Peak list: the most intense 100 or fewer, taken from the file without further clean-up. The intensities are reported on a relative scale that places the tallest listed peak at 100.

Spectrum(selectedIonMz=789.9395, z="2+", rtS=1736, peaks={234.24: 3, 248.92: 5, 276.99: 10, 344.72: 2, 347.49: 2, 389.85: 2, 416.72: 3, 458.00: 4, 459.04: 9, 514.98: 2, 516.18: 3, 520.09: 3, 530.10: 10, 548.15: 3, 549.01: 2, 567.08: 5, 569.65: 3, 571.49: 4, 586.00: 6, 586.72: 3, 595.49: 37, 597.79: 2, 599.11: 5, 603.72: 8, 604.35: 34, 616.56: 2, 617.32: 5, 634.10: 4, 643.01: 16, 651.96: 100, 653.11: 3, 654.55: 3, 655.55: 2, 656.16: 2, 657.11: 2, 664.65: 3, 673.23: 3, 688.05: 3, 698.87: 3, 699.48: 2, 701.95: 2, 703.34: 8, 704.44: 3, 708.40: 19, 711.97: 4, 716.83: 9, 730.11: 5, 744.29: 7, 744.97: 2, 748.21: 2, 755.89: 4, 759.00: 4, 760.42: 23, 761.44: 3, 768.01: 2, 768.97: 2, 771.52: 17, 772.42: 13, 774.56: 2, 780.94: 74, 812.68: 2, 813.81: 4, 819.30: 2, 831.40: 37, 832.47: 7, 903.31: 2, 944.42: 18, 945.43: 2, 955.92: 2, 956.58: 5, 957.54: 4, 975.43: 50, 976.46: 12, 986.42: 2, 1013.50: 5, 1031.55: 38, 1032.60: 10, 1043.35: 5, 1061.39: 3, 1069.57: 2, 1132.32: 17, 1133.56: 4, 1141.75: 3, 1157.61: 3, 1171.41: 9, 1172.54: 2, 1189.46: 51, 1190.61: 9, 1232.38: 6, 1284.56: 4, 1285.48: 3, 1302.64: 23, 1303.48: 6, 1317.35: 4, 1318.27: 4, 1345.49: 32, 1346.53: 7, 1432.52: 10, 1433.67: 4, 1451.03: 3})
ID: YLLGTSIARPC[Carbamidomethyl]ISK - 0.99
Modifications: carbamidomethylation on C11
Chemical formula: C70H119N19O20S
Monoisotopic mass: 1577.8599 Da
Cleavages seen: 12 of 13
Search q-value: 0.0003
Precursor neutral mass: 1577.864 Da
Interpreted peaks: 651.96: y12(2+), 780.94: precursor-H2O(2+), 1189.46: y11, 975.43: b9, 1031.55: y9, 595.49: y11(2+), 831.40: y7, 604.35: y5, 1345.49: b12, 760.42: y6, 1302.64: y12, 708.40: y13(2+), 944.42: y8, 1132.32: y10, 643.01: y12-H2O(2+), 976.46: b9 iso1, 1432.52: b13, 276.99: b2, 530.10: b5-H2O, 1032.60: y9 iso1, 1190.61: y11 iso1, 1171.41: y11-H2O, 716.83: b13(2+), 832.47: y7 iso1, 1346.53: b12 iso1, 1232.38: b11, 1303.48: y12 iso1, 1013.50: y9-H2O, 248.92: a2, 617.32: b6-H2O, 1284.56: y12-H2O, 1433.67: b13 iso1, 548.15: b5, 761.44: y6 iso1, 945.43: y8 iso1, 748.21: b7, 819.30: b8

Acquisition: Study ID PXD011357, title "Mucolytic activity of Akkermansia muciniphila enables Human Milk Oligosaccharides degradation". The biological material was derived from Akkermansia muciniphila ATCC BAA-835. Experimental condition: strain: Muc T (ATCC BAA-835); material: cells; genotype: wild type; medium: basal medium with 0.5% purified mucin; time: 15 h. Proteins were digested with trypsin. Spectra were recorded on LTQ Orbitrap using CID fragmentation. Fragment m/z values are accurate only to about 0.5.